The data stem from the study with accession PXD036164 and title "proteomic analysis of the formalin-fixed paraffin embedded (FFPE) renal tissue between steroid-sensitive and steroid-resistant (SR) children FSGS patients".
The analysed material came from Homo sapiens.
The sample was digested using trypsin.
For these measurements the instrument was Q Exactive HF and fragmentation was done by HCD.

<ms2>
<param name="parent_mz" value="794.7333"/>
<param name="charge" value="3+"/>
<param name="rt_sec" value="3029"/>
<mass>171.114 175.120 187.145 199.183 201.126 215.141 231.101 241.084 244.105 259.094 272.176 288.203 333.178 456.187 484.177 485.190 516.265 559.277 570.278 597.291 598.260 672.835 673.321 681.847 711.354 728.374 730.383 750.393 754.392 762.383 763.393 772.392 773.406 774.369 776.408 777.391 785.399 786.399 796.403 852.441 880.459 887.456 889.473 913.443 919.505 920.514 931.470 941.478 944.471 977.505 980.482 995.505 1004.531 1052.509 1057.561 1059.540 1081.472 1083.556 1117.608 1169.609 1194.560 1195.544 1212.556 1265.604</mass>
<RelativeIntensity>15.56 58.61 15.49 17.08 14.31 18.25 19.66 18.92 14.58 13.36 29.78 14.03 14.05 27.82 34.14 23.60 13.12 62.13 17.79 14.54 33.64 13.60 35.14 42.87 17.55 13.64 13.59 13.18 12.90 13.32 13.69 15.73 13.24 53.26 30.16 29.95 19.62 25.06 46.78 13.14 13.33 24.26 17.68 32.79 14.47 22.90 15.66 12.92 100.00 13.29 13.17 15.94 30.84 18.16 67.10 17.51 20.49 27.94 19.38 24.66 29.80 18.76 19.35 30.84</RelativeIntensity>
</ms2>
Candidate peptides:
  EEGWLAEHM[Oxidation]LILGITNPEGEK - 90%
Modified residues: oxidation on M9
Elemental formula: C105H164N26O35S
Monoisotopic mass: 2381.1573 Da
Error: +8.7 ppm
Share of listed intensity explained: 28%
Bonds covered: 9 of 20
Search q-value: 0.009
Protein match: Phosphoenolpyruvate carboxykinase, cytosolic [GTP] (PCK1, P35558)
Precursor neutral mass: 2381.178 Da
Order taken from the database: G3-L10, P17-E18, G19-K21
Peaks accounted for:
231.10 → a2
241.08 → b2-H2O
259.09 → b2
333.18 → y3
559.28 → y5
673.32 → y6
773.41 → precursor-CH4SO(3+)
774.37 → y7
887.46 → y8
944.47 → y9
1057.56 → y10
1212.56 → b10